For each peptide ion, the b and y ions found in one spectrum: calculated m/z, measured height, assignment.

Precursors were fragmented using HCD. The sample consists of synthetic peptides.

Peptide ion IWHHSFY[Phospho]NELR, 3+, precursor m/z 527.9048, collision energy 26
175.119=7 = y1
288.203=11 = y2
300.171=11 = b2
331.164=2 = b5^2
404.698=1 = b6^2
417.246=3 = y3
437.230=4 = b3
461.197=5 = y6^2
504.713=6 = y7^2
526.213=6 = b7^2
531.289=8 = y4
573.242=20 = y8^2
574.288=3 = b4
583.234=3 = b8^2
641.772=100 = y9^2
647.756=7 = b9^2
661.320=27 = b5
734.812=94 = y10^2
774.318=10 = y5
921.387=5 = y6
1008.419=15 = y7
1145.478=14 = y8

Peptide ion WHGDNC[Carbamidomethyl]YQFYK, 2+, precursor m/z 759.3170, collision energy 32
147.113=28 = y1
305.622=1 = b5^2
310.176=43 = y2
324.146=100 = b2
381.167=6 = b3
385.637=1 = b6^2
457.245=29 = y3
467.169=3 = b7^2
496.194=4 = b4
531.198=3 = b8^2
585.303=10 = y4
666.277=68 = y10^2
686.264=1 = b10^2
748.366=7 = y5
770.267=10 = b6
908.397=6 = y6
933.331=11 = b7
1061.389=17 = b8
1137.467=7 = y8
1194.488=76 = y9
1208.458=9 = b9
1331.547=5 = y10
1371.521=2 = b10

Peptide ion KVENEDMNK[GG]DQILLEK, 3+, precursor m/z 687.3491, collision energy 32
147.113=53 = y1
228.171=11 = b2
276.155=65 = y2
357.213=11 = b3
358.167=8 = b6^2
389.239=88 = y3
471.256=8 = b4
502.324=76 = y4
550.819=15 = y8^2
600.299=22 = b5
601.777=11 = b9^2
607.841=8 = y9^2
615.408=38 = y5
659.291=9 = b10^2
673.361=6 = y10^2
715.326=73 = b6
723.320=11 = b11^2
730.874=2 = y11^2
743.466=35 = y6
779.862=10 = b12^2
795.396=3 = y12^2
836.404=7 = b13^2
846.366=33 = b7
852.417=3 = y13^2
858.493=100 = y7
960.409=31 = b8
966.473=3 = y15^2
1100.631=17 = y8
1202.547=3 = b9
1214.674=9 = y9
1317.574=2 = b10
1345.714=3 = y10
1445.633=2 = b11
1460.741=2 = y11

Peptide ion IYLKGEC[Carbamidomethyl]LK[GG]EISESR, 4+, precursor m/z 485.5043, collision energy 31
175.119=5 = y1
239.616=3 = y4^2
262.151=27 = y2
277.155=19 = b2
296.158=1 = y5^2
391.194=18 = y3
432.718=2 = b7^2
450.236=1 = b10^3
478.226=100 = y4
481.749=13 = y7^2
516.941=6 = b12^3
517.259=9 = y12^3
538.291=4 = y8^2
554.954=9 = y13^3
591.310=51 = y5
609.309=26 = y14^3
610.329=3 = b9^2
618.306=13 = y9^2
674.850=5 = b10^2
682.827=5 = y10^2
711.338=12 = y11^2
720.352=52 = y6
774.908=4 = b12^2
775.386=32 = y12^2
831.928=6 = y13^2
864.428=10 = b7
962.490=10 = y7
977.512=3 = b8
1075.574=1 = y8
1235.605=2 = y9

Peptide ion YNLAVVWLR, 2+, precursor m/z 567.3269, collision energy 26
175.119=6 = y1
278.114=100 = b2
288.203=6 = y2
391.198=34 = b3
428.774=2 = y7^2
462.235=13 = b4
474.282=24 = y3
561.303=6 = b5
573.351=64 = y4
660.372=2 = b6
672.419=85 = y5
743.456=99 = y6
856.540=80 = y7
970.583=15 = y8

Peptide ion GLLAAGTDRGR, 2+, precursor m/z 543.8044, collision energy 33
171.113=40 = b2
175.119=20 = y1
232.140=30 = y2
284.197=100 = b3
355.234=30 = b4
366.691=10 = y7^2
388.242=100 = y3
402.210=40 = y8^2
426.271=10 = b5
458.752=90 = y9^2
515.294=10 = y10^2
661.338=30 = y6
732.375=30 = y7
803.412=30 = y8

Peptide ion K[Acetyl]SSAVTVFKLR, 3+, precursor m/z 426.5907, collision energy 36
175.119=32 = y1
208.653=1 = y3^2
258.145=21 = b2
282.187=9 = y4^2
288.203=22 = y2
331.721=4 = y5^2
345.177=17 = b3
382.245=12 = y6^2
416.214=10 = b4
416.298=34 = y3
431.779=3 = y7^2
467.298=1 = y8^2
510.814=1 = y9^2
515.282=4 = b5
563.366=100 = y4
616.330=1 = b6
662.435=43 = y5
763.482=74 = y6
862.551=18 = y7
933.588=7 = y8

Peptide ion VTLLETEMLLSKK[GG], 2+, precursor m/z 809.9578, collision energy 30
201.123=29 = b2
314.207=20 = b3
389.251=22 = y2
427.292=12 = b4
476.283=56 = y3
589.367=49 = y4
653.358=12 = y10^2
702.451=28 = y5
709.900=16 = y11^2
833.491=36 = y6
917.465=10 = b8
962.534=44 = y7
1030.549=6 = b9
1063.582=83 = y8
1192.624=100 = y9
1305.708=48 = y10
1418.792=18 = y11

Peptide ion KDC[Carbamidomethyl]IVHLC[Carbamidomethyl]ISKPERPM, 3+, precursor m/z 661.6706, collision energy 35
150.058=63 = y1
244.129=12 = b2
247.111=12 = y2
315.157=8 = y5^2
377.189=23 = b6^2
403.212=15 = y3
404.160=8 = b3
433.731=10 = b7^2
513.747=18 = b8^2
532.255=5 = y4
559.278=10 = y9^2
613.805=5 = b10^2
615.820=10 = y10^2
616.312=28 = b5
629.308=100 = y5
684.350=25 = y11^2
726.379=5 = b12^2
733.884=8 = y12^2
753.371=20 = b6
757.403=12 = y6
790.426=8 = y13^2
844.435=55 = y7
866.455=10 = b7
870.441=12 = y14^2
927.955=12 = y15^2
957.519=15 = y8
1117.549=25 = y9
1230.633=10 = y10
1367.692=5 = y11

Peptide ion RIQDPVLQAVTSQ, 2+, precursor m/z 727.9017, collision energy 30
147.076=77 = y1
234.108=89 = y2
335.156=57 = y3
355.203=7 = b6^2
398.251=10 = b3
411.745=31 = b7^2
434.225=11 = y4
475.775=41 = b8^2
505.262=7 = y5
511.293=88 = b9^2
513.278=51 = b4
560.827=9 = b10^2
611.351=51 = b11^2
633.320=8 = y6
709.399=61 = b6
746.404=4 = y7
822.483=49 = b7
950.542=57 = b8
1021.579=69 = b9
1120.647=100 = b10
1221.695=50 = b11
1308.727=14 = b12

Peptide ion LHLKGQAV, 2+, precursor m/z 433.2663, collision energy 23
118.086=9 = y1
189.123=12 = y2
251.150=74 = b2
339.208=2 = b6^2
364.234=12 = b3
374.727=35 = b7^2
376.724=95 = y7^2
502.298=16 = y5
615.382=100 = y6
677.409=12 = b6
748.446=13 = b7
752.441=6 = y7

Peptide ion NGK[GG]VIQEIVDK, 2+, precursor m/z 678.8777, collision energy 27
147.113=11 = y1
172.072=2 = b2
262.140=28 = y2
361.208=25 = y3
414.210=56 = b3
474.292=13 = y4
513.278=27 = b4
593.346=28 = y9^2
603.335=18 = y5
621.856=52 = y10^2
626.362=14 = b5
731.393=38 = y6
754.421=5 = b6
844.477=85 = y7
883.463=7 = b7
943.546=100 = y8
996.547=8 = b8
1095.616=7 = b9
1185.684=4 = y9
1210.643=5 = b10
1242.705=1 = y10